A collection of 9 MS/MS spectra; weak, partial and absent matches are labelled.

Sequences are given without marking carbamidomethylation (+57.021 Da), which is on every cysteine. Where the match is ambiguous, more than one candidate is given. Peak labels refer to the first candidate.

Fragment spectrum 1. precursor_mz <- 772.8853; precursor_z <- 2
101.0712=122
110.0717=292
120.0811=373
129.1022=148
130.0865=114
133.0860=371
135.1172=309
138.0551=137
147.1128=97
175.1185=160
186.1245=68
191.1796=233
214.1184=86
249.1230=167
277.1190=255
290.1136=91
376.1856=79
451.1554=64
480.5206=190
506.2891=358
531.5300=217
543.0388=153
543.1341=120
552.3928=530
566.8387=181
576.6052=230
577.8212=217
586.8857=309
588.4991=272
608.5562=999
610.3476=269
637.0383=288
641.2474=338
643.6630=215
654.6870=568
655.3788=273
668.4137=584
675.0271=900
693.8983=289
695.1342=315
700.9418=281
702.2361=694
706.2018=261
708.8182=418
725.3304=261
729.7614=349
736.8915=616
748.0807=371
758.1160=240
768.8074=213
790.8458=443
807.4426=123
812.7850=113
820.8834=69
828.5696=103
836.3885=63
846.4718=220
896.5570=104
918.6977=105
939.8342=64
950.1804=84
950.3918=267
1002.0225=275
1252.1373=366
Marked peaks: no ion series assigned
Candidate peptides: unassigned

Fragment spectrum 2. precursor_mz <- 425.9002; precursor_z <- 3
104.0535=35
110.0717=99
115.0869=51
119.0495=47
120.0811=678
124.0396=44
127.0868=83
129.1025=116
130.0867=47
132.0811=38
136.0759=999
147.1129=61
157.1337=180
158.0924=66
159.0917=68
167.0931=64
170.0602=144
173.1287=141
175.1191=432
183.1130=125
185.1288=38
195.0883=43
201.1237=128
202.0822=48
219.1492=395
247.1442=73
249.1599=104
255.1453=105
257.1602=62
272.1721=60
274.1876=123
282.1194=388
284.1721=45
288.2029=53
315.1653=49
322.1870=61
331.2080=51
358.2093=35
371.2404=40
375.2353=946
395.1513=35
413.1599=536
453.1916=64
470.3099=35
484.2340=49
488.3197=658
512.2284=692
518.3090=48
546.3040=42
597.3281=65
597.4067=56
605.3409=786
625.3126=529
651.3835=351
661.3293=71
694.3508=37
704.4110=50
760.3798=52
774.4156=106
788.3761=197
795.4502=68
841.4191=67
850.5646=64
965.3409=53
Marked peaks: no ion series assigned
Candidate peptides: unassigned

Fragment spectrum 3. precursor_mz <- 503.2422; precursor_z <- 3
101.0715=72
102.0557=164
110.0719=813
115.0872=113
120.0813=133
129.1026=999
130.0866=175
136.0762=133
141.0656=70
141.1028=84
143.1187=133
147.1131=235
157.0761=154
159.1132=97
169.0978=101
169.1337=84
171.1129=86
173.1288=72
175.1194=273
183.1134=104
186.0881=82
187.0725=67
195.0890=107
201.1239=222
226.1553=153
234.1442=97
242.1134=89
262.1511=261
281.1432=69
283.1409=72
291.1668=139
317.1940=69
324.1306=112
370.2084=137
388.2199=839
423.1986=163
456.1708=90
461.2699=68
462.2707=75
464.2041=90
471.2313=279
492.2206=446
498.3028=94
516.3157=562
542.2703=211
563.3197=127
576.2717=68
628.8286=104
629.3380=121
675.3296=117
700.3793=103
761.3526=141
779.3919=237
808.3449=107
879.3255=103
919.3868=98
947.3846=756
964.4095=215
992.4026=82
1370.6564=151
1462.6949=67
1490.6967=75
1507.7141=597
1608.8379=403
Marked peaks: no ion series assigned
Candidate peptides: not identified

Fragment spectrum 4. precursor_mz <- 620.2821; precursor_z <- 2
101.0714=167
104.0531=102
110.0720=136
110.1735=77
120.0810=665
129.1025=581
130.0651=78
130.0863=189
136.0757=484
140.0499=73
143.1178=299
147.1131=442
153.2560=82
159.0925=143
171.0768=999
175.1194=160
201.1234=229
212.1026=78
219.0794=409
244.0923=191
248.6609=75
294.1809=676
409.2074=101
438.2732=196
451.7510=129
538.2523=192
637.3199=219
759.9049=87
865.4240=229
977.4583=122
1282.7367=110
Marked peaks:
* 104.0531 = imm. M
* 120.0810 = imm. F
* 129.1025 = y1-H2O
* 130.0863 = y1-NH3
* 147.1131 = y1
* 294.1809 = y2
* 409.2074 = y3
* 538.2523 = y4
* 637.3199 = y5
* 865.4240 = y7
* 977.4583 = y8-NH3
Candidate peptides: {"NMEDLVEDFK": "fairly high"}
Mods: none
Precursor error: +0.6 ppm
Explained intensity: 46%

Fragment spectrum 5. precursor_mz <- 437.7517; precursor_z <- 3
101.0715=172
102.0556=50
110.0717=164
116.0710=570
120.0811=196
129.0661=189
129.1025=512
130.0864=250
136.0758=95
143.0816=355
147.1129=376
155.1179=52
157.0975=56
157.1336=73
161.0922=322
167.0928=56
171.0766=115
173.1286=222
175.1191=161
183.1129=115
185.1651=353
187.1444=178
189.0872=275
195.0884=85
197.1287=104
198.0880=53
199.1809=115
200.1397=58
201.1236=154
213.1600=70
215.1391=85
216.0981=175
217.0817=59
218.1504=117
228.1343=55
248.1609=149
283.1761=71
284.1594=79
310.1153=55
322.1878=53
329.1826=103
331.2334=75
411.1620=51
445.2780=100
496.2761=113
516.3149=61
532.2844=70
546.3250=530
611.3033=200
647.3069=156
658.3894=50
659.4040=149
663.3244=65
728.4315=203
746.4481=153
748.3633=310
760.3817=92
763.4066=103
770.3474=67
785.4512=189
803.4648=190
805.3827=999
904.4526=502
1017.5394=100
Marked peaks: no ion series assigned
Candidate peptides: no reliable match

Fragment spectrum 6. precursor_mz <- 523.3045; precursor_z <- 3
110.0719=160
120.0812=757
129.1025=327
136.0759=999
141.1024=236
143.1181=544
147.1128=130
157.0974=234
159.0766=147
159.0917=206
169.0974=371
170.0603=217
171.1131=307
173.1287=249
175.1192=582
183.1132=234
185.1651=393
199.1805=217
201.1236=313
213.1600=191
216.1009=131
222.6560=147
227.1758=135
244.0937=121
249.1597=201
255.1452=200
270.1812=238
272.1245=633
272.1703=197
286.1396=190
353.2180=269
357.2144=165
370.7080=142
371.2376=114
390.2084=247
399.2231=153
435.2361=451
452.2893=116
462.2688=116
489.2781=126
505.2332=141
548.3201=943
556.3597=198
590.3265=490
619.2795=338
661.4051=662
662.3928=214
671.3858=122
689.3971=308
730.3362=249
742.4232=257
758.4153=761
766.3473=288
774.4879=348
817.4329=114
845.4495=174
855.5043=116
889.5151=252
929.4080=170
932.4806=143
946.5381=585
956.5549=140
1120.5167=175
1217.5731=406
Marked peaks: no ion series assigned
Candidate peptides: no confident match

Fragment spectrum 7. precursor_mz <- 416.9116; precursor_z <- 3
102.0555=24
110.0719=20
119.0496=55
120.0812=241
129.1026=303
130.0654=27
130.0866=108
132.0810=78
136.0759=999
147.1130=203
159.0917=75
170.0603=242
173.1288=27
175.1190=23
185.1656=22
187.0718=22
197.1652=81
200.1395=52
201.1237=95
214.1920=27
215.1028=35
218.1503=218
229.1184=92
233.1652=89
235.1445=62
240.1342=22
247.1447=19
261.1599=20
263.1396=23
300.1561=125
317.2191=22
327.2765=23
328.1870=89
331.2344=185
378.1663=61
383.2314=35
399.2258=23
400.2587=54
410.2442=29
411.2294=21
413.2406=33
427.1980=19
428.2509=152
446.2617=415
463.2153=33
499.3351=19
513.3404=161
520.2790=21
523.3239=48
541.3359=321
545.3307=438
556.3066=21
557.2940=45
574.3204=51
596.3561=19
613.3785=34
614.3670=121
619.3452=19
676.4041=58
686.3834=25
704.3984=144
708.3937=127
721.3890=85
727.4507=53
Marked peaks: no ion series assigned
Candidate peptides: no reliable match

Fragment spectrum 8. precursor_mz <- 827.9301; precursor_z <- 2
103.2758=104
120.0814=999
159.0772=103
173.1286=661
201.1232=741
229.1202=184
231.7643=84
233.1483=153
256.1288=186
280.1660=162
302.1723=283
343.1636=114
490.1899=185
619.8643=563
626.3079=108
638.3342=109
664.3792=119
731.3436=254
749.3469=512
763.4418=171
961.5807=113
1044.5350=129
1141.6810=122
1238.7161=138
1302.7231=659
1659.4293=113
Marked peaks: no ion series assigned
Candidate peptides: none found

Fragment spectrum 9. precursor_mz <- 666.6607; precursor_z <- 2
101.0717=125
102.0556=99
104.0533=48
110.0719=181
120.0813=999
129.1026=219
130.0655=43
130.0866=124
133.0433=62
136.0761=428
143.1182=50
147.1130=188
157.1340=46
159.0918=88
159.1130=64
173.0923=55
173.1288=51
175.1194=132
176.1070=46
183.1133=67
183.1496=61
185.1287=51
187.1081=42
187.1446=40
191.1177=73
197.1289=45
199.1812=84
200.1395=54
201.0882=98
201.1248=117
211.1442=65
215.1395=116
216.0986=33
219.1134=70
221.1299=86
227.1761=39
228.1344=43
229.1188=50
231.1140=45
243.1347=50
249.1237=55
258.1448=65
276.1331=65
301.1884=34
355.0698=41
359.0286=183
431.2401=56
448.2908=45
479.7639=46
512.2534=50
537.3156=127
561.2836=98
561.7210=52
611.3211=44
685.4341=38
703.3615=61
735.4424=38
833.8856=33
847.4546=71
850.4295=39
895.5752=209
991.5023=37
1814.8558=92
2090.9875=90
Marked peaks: no ion series assigned
Candidate peptides: unassigned

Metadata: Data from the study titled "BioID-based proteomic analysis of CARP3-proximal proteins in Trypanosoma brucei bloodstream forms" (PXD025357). Sample species: Trypanosoma brucei. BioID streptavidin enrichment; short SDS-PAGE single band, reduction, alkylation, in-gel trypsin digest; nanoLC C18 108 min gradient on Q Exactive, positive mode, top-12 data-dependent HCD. The protease here was trypsin. What were the spectra measured on? Q Exactive. The peak lists were processed by MaxQuant, which moves fragments of known charge to their 1+ m/z.